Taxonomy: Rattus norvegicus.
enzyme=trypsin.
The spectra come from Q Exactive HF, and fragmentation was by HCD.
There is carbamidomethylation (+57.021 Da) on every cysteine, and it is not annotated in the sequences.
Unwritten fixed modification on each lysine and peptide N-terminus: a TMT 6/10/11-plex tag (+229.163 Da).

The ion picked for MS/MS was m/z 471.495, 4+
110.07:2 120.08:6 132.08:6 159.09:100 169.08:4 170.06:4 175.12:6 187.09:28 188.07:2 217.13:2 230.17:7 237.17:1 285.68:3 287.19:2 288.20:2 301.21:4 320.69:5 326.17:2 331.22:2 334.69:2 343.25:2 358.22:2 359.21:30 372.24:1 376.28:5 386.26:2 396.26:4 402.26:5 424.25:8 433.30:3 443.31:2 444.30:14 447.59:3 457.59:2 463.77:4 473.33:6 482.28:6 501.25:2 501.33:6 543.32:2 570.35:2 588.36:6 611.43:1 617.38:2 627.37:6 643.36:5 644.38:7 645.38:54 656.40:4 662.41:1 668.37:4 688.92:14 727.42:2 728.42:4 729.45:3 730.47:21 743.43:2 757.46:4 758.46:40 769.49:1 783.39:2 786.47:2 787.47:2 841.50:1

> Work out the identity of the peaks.
110.07	imm. H
120.08	imm. F
159.09	imm. W
175.12	y1
230.17	intact tag
287.19	b1
288.20	y2
326.17	y5-NH3 2+
334.69	b4 2+
396.26	a2
424.25	b2
482.28	y4
501.25	b7 2+
668.37	b4
783.39	y6

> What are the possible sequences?
GHPFFEGVDWGHIR
P(correct): 0.99

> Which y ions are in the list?
y1, y2, y4 and y6.

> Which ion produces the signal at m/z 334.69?
m/z 334.69 represents b4 2+, namely the first 4 residues (GHPF), charge 2+.